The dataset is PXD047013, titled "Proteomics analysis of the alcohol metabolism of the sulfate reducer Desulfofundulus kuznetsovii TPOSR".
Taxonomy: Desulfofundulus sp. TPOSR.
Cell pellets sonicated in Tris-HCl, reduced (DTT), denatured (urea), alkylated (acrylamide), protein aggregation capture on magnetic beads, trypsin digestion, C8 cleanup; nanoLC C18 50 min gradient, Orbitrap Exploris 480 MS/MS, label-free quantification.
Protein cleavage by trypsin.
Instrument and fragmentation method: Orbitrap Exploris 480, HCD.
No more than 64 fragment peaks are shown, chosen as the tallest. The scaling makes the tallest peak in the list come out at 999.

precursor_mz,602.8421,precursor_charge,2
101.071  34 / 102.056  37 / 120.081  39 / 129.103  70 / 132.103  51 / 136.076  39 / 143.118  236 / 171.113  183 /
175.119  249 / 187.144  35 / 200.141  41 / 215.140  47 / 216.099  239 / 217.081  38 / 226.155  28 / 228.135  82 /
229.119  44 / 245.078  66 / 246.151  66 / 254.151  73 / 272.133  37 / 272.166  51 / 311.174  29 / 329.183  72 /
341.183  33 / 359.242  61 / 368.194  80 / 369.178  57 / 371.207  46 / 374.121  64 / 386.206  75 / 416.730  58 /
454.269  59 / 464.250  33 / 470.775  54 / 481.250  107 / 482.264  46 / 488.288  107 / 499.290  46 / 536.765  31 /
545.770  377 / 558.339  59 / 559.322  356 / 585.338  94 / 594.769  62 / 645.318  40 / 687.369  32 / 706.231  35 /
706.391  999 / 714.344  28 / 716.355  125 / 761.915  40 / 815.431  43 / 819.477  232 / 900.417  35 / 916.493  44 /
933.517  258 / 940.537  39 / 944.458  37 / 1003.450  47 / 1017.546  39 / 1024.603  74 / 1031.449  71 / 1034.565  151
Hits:
* GLTNIFAELAR (99%)
Error: +7.0 ppm
Share of listed intensity explained: 64%
Peak labels: 706.391 -> y6 | 559.322 -> y5 | 933.517 -> y8 | 175.119 -> y1 | 216.099 -> internal TN | 143.118 -> a2 | 819.477 -> y7 | 171.113 -> b2 | 1034.565 -> y9 | 488.288 -> y4 | 228.135 -> internal NI | 368.194 -> b4-H2O | 386.206 -> b4 | 254.151 -> b3-H2O | 329.183 -> internal LTN | 359.242 -> y3 | 369.178 -> b4-NH3 | 272.166 -> b3 | 215.140 -> internal LT | 482.264 -> b5-NH3 | 499.290 -> b5 | 916.493 -> y8-NH3 | 200.141 -> internal NI-CO | 1017.546 -> y9-NH3 | 120.081 -> imm(F) | 102.056 -> imm(E) | 187.144 -> internal LT-CO | 311.174 -> internal LTN-H2O